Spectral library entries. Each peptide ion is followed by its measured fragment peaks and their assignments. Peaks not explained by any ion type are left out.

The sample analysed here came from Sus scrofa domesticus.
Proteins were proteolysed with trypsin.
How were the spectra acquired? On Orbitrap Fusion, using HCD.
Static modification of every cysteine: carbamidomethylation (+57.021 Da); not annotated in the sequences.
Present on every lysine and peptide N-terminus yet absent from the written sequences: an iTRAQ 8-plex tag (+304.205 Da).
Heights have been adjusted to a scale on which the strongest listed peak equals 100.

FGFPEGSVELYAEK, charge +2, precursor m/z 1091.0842
136.076,"21" (immonium Y)
284.123,"16" (internal PEG)
424.281,"29" (a1)
451.315,"88" (y1)
452.272,"71" (b1)
509.298,"100" (b2)
580.357,"23" (y2)
599.268,"17" (internal PEGSVE)
628.372,"92" (a3)
651.393,"33" (y3)
656.367,"93" (b3)
814.459,"25" (y4)
882.470,"15" (b5)
927.546,"13" (y5)
1008.507,"15" (b7-18)
1026.514,"17" (b7)
1254.625,"22" (b9)
1525.801,"16" (y11)
Reliability: very high

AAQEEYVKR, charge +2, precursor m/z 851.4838
175.120,"36" (y1)
305.208,"40" (whole tag)
376.244,"100" (b1)
447.280,"37" (b2)
575.345,"23" (b3)
704.385,"20" (b4)
869.545,"27" (y4)
996.493,"20" (b6)
998.585,"23" (y5)
1095.563,"17" (b7)
1127.629,"24" (y6)
1326.717,"60" (y8)
Reliability: very high